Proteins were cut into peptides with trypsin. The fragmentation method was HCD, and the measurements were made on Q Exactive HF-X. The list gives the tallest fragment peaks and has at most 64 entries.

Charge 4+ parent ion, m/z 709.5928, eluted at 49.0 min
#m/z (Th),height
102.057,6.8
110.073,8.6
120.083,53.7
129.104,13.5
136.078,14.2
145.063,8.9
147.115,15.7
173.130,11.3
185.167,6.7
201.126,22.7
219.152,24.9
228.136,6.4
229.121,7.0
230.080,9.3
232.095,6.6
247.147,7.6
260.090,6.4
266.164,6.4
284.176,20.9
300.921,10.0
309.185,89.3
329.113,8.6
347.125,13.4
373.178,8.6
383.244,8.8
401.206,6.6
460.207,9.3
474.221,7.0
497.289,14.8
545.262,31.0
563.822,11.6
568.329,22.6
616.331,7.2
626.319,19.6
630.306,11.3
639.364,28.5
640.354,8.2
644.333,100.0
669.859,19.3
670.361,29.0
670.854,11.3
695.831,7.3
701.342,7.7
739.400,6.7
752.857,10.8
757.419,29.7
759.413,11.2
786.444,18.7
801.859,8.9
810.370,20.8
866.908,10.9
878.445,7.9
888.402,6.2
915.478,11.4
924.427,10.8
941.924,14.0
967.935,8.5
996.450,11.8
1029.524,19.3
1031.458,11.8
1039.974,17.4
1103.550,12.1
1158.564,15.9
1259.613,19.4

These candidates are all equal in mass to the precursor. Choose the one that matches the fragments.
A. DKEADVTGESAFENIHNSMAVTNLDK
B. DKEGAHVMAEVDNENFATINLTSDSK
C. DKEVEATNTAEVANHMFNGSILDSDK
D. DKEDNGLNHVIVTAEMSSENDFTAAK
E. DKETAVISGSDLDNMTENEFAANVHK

Best fit: E

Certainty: high
Ion assignments: 102.057: Imm-E | 110.073: Imm-H | 120.083: Imm-F | 129.104: y(1)-H2O | 145.063: int(SG) | 147.115: y(1) | 173.130: int(IS-CO) | 201.126: int(IS) | 229.121: int(DL) | 230.080: int(DN) | 232.095: int(SGS) | 260.090: int(GSD) | 266.164: y(2)-H2O | 284.176: y(2) | 347.125: int(SGSD) | 373.178: b(3) | 383.244: y(3) | 401.206: int(ETAV) | 474.221: b(4) | 497.289: y(4) | 545.262: b(5) | 568.329: y(5) | 626.319: b(6)-H2O | 630.306: y(11)^2+ | 639.364: y(6) | 644.333: b(6) | 695.831: y(12)^2+ | 739.400: b(7)-H2O | 752.857: y(13)^2+ | 757.419: b(7) | 786.444: y(7) | 801.859: y(14)-NH3^2+ | 810.370: y(14)^2+ | 866.908: y(15)^2+ | 915.478: y(8) | 924.427: y(16)^2+ | 967.935: y(17)^2+ | 996.450: y(18)^2+ | 1029.524: y(9) | 1031.458: y(19)-NH3^2+ | 1039.974: y(19)^2+ | 1103.550: b(11) | 1158.564: y(10) | 1259.613: y(11)